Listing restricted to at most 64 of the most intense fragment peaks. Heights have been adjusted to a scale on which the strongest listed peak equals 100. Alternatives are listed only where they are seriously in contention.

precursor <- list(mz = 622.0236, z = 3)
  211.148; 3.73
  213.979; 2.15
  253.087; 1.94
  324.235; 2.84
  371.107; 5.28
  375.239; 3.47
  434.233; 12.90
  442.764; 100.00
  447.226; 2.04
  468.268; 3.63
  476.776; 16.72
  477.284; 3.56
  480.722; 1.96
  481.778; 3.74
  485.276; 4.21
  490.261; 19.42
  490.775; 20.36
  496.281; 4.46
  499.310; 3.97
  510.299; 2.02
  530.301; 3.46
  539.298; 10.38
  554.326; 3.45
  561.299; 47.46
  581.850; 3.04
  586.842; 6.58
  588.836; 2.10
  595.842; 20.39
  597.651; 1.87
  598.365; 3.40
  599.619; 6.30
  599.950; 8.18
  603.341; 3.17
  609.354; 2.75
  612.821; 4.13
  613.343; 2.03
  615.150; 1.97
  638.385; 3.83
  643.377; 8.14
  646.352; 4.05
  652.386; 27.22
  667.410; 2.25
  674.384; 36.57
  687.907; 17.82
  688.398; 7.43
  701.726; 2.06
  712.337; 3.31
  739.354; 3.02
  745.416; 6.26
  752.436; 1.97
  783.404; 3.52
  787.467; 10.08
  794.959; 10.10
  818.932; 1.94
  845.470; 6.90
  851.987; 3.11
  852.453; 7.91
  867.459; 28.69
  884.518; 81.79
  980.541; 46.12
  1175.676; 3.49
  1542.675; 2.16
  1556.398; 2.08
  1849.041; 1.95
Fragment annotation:
  375.239 y3
  490.261 y4
  561.299 y5
  674.384 y6
  787.467 y7
  884.518 y8
  442.764 y8^2
  499.310 y9^2
  485.276 b5
  752.436 b8
  867.459 b9
  434.233 b9^2
  980.541 b10
  490.775 b10^2
  539.298 b11^2
  595.842 b12^2
  652.386 b13^2
  687.907 b14^2
  745.416 b15^2
  794.959 b16^2
  845.470 b17^2
  530.301 b11-H2O^2
  586.842 b12-H2O^2
  643.377 b13-H2O^2
Matches:
- KEGGLGPLN[Deamidated]IPLLADVTR, 0.98
Formula: C83H142N22O26; Precursor mass error: +1.3 ppm; Intensity explained: 78%; Bond coverage: 11 of 17; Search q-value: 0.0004; Species: Homo sapiens; Neutral mass: 1863.049 Da; Order not fixed by the main ion series: K1-L5, G6-L8

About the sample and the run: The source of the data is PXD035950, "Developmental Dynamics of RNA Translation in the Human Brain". The sample derives from Homo sapiens. The sample: material: cerebral cortex; time: adult. Proteolysis: trypsin. How were the spectra acquired? On LTQ Orbitrap Velos, using CID.